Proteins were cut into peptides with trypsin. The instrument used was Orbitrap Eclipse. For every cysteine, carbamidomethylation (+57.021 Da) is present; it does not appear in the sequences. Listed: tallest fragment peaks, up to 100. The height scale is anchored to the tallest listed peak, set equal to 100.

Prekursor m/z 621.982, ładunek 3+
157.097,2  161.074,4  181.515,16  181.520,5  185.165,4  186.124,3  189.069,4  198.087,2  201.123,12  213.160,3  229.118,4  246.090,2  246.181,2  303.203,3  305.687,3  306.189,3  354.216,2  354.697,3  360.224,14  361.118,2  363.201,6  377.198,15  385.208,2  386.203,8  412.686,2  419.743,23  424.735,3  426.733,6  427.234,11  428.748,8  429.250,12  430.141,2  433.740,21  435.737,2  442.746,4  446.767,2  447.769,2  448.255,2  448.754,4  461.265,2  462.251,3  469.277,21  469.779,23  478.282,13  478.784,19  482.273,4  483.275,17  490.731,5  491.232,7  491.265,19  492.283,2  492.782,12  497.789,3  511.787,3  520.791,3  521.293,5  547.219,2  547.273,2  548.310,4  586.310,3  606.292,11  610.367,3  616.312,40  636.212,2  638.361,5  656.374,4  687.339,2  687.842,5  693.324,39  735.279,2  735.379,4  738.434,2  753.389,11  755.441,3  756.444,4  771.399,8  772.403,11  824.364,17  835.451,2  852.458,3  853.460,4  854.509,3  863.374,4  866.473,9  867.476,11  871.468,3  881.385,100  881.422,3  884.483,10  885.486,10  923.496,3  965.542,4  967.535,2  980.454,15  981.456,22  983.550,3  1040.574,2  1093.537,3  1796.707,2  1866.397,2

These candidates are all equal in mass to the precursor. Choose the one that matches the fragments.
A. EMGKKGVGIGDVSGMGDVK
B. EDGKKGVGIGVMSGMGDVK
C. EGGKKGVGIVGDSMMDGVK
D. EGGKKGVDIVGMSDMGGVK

D, EGGKKGVDIVGMSDMGGVK. Number of matched b and y ions: 4 for A, 16 for B, 3 for C and 24 for D.

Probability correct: 99%
Peak identities: int(GV) at 157.097, int(GM-CO) at 161.074, int(IV-CO) at 185.165, int(GK) at 186.124, int(GM) at 189.069, int(DI-CO) at 201.123, int(IV) at 213.160, int(DI) at 229.118, int(MGG) at 246.090, y2 at 246.181, y3 at 303.203, y4 at 360.224, int(DMGG) at 361.118, b8-H2O^2 at 377.198, int(GVDI) at 385.208, b8^2 at 386.203, y8^2 at 412.686, b9-H2O^2 at 433.740, b9^2 at 442.746, b5-H2O at 482.273, b10-H2O^2 at 483.275, y10^2 at 490.731, y5 at 491.265, b10^2 at 492.283, b11-H2O^2 at 511.787, b11^2 at 520.791, y11^2 at 547.273, b12^2 at 586.310, y6 at 606.292, p-NH3^3 at 616.312, b7-H2O at 638.361, b7 at 656.374, b14^2 at 687.339, y7 at 693.324, b8-H2O at 753.389, b8 at 771.399, y8 at 824.364, y9-H2O at 863.374, b9-H2O at 866.473, y9 at 881.385, b9 at 884.483, b9 M+1 at 885.486, b10-H2O at 965.542, y10 at 980.454, b10 at 983.550, b11 at 1040.574, y11 at 1093.537